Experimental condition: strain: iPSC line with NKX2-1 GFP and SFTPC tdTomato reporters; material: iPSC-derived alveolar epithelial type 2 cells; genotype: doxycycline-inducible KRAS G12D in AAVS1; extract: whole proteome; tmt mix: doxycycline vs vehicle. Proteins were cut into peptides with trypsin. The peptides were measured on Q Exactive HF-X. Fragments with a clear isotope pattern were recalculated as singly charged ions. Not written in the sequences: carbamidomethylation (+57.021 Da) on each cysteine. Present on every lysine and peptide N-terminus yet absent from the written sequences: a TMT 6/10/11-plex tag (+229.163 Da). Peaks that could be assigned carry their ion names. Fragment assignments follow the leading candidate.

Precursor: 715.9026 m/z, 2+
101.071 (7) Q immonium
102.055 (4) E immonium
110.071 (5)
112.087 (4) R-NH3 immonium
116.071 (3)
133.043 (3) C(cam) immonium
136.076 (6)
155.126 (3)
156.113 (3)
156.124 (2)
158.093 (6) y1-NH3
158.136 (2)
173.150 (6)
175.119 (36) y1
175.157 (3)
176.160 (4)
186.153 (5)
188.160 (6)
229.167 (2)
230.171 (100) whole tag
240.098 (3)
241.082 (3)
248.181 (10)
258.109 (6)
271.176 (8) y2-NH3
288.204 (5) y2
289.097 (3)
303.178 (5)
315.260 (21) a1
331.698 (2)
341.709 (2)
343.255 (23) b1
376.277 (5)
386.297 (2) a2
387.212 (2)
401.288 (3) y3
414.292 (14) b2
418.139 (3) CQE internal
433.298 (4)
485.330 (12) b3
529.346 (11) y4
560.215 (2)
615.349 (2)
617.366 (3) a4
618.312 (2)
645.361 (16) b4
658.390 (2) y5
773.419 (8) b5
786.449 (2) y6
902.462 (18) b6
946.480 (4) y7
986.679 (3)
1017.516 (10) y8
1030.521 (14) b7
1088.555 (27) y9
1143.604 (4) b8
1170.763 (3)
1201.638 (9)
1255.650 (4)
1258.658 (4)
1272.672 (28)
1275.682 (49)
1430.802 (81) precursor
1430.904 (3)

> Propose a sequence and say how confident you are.
IAACQEQILR (very strong, 99%)

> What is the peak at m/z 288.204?
m/z 288.204 is identified as y2, representing the last 2 residues (LR), charge 1+.

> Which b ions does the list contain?
b1, b2, b3, b4, b5, b6, b7 and b8.

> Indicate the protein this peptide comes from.
Programmed cell death protein 2-like (PDCD2L, Q9BRP1), residues 257 to 266.